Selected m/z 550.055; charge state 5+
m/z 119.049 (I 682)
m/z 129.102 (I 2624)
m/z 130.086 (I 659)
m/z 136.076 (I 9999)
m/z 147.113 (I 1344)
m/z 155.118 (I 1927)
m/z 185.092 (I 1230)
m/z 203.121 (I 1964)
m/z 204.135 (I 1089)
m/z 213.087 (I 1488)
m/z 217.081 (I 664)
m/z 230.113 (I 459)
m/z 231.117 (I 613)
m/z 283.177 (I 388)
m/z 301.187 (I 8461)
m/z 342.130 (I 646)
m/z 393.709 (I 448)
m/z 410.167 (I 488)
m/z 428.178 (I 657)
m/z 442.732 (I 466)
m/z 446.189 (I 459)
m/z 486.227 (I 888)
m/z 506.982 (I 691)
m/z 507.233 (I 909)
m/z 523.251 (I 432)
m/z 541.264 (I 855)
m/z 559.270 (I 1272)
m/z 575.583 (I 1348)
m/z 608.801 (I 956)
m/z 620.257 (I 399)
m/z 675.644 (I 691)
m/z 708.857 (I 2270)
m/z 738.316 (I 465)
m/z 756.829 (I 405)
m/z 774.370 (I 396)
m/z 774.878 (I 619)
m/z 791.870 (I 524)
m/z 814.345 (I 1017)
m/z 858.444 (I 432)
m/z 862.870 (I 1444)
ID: TSEGALYPDETTDAEKHDDRVDPGK
Probability: 90%
Modifications: none
Matched intensity: 65%
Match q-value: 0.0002
Measured neutral mass: 2745.239 Da
Order not fixed by the main ion series: T1-A5, P8-T11, T12-D18, D19-D22
Fragment matches: 147.113 = y1 +K | 204.135 = y2 +G | 301.187 = y3 +P | 393.709 = y7^2+ | 791.870 = y14^2+ | 675.644 = y18^3+ | 446.189 = b5 | 559.270 = b6 +L | 129.102 = y1-H2O | 130.086 = y1-NH3 | 283.177 = y3-H2O | 428.178 = b5-H2O | 541.264 = b6-H2O | 185.092 = int. PD-CO | 213.087 = int. PD | 217.081 = int. SE | 342.130 = int. PDE | 486.227 = int. DDRV | 136.076 = immonium Y

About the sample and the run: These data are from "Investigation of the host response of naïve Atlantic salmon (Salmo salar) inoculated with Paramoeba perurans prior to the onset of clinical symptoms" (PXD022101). Biological source: Salmo salar. Experimental condition: material: blood serum. Protease used: trypsin. For these measurements the instrument was Q Exactive and fragmentation was done by HCD.